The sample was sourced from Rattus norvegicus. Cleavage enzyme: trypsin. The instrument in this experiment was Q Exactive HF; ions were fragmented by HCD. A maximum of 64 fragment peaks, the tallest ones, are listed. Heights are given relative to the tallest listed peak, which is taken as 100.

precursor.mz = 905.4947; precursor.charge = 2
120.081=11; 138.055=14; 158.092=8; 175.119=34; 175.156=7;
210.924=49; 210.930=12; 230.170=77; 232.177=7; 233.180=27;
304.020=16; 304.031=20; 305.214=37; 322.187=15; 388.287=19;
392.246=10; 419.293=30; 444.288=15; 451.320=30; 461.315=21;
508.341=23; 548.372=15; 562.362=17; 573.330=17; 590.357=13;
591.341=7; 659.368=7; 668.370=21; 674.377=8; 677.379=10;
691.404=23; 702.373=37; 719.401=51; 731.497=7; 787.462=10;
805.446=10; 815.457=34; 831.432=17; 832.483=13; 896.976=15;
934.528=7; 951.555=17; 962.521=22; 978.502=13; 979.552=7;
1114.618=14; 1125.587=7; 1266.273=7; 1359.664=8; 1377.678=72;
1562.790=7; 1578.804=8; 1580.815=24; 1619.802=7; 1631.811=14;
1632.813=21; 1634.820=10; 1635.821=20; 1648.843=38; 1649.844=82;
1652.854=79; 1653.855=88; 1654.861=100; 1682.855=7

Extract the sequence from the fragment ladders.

A precursor at m/z 905.4947 with charge 2+ means a neutral mass of 1808.975 Da.

The y-ion series, read from the C-terminus, with a start of 19.018 (water plus a proton):
y1 451.320: +432.302 = K(+304.21)
y2 508.341: +57.021 = G
y3 668.370: +160.029 = C(+57.02)
y4 831.432: +163.062 = Y
y5 978.502: +147.070 = F
How far from the last y ion to MH+? 831.48 = an open gap

b-ion series, N-terminus onward, starting at 1.007 (a proton):
b1 461.315: +460.308 = R with the terminal +304.21
b2 590.357: +129.042 = E
b3 719.401: +129.044 = E
b4 832.483: +113.082 = L/I
b5 979.552: +147.069 = F
b 1359.664: +380.112 = an open gap
From the last b ion to the whole peptide (MH+, less water): 432.31 = K(+304.21)

Spectrum assigned to (tmtpro)-REEIFYC(cam)GK(tmtpro) (calc. 1808.974 Da). The mass differences alone cannot distinguish L from I.

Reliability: secure
Peak identities:
imm F 120.08
intact tag 305.21
y1+ 451.32
b1+ 461.32
y2+ 508.34
a2+ 562.36
b2-NH3+ 573.33
b2+ 590.36
y3+ 668.37
a3+ 691.40
b3-NH3+ 702.37
b3+ 719.40
b4-NH3+ 815.46
y4+ 831.43
b4+ 832.48
p-NH3++ 896.98
a5+ 951.56
b5-NH3+ 962.52
y5+ 978.50
b5+ 979.55
b6-NH3+ 1125.59
b8+ 1359.66